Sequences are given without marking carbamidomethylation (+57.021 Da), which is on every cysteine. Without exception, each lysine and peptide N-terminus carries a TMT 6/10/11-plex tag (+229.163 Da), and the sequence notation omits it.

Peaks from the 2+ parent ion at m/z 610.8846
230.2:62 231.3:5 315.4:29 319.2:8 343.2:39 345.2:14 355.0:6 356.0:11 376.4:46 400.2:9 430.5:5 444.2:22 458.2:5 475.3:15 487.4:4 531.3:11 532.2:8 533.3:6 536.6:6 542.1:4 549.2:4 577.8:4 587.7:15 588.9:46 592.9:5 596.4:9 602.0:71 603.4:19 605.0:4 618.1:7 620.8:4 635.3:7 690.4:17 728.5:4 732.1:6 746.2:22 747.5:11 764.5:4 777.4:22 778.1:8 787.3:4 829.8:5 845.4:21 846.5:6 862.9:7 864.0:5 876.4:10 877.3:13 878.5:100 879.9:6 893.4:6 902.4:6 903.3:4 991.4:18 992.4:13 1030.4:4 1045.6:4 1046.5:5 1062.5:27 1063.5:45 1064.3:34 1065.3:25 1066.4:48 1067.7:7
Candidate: ITSSQVK (probable)
Modifications: only the fixed ones
Mass error: +0.4 ppm
Intensity explained: 41%
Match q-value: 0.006
Protein: Vacuolar protein sorting-associated protein 8 homolog (Vps8, Q0P5W1)
Residues: 1329-1335
Protein's organism: Mus musculus
Peak identities: 343.2 b1, 376.4 y1, 444.2 b2, 475.3 y2, 531.3 b3, 602.0 prec-H2O 2+, 603.4 y3, 690.4 y4, 728.5 b5-H2O, 746.2 b5, 777.4 y5, 845.4 b6, 846.5 b6 13C, 878.5 y6

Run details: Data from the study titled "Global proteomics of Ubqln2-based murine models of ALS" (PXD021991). Organisms in this study: Homo sapiens and Mus musculus. Sample conditions: material: hippocampus; tmt channels: Ubqln2 knockout and wild type littermates mixed; method: TMT10-plex SPS-MS3, Orbitrap Fusion; fraction: 12. Cleavage enzyme: trypsin. Fragmentation | CID. MS2 resolution: low (0.5 m/z tolerance).